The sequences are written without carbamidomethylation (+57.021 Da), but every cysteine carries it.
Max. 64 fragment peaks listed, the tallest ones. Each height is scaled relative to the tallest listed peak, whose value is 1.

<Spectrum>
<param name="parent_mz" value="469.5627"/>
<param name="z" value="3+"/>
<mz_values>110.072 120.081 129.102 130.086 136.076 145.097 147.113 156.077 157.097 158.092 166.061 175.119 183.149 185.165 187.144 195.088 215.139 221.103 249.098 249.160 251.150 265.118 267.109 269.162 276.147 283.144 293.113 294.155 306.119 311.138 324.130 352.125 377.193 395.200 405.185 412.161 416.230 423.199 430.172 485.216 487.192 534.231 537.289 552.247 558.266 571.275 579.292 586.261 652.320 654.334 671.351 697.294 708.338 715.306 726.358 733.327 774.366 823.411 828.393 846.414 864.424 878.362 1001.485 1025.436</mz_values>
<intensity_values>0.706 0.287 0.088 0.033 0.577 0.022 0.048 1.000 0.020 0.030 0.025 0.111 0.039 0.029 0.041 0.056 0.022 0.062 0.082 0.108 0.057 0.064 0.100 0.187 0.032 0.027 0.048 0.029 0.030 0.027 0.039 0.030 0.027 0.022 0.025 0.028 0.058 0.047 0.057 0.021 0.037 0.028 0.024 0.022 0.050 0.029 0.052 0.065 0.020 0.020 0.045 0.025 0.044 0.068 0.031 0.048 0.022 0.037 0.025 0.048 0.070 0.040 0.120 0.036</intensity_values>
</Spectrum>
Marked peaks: 156.077 -> y1 +H; 269.162 -> y2 +L; 416.230 -> y3 +F; 579.292 -> y4 +Y; 708.338 -> y5 +E; 864.424 -> y7 +GV; 1001.485 -> y8 +H; 828.393 -> b7; 251.150 -> y2-H2O; 395.200 -> y6-H2O^2+; 846.414 -> y7-H2O; 249.160 -> a2; 129.102 -> internal GV-CO; 157.097 -> internal GV; 195.088 -> internal HG; 249.098 -> internal EH-H2O; 265.118 -> internal YE-CO; 267.109 -> internal EH; 283.144 -> internal YF-CO; 293.113 -> internal YE; 294.155 -> internal HGV; 306.119 -> internal EHG-H2O; 311.138 -> internal YF; 324.130 -> internal EHG; 412.161 -> internal YEH-H2O; 423.199 -> internal EHGV; 430.172 -> internal YEH; 487.192 -> internal YEHG; 110.072 -> imm(H); 120.081 -> imm(F); 136.076 -> imm(Y)
Rank 1: LYEHGVEYFLH (99%)
PTMs: none
Theoretical neutral mass: 1405.6667 Da
Error: -0.3 ppm
Bonds covered: 7 of 10
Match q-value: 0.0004
Measured neutral mass: 1405.666 Da

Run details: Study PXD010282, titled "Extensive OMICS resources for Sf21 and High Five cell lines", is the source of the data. The study's record names Spodoptera frugiperda and Trichoplusia ni. The sample: strain: Sf21; material: cells; extract: tryptic peptides, high pH reversed-phase prefractionated; method: MaxQuant Andromeda peak list, HCD FTMS. Digested with trypsin. Where isotope peaks gave a fragment's charge, it was converted to its singly charged m/z.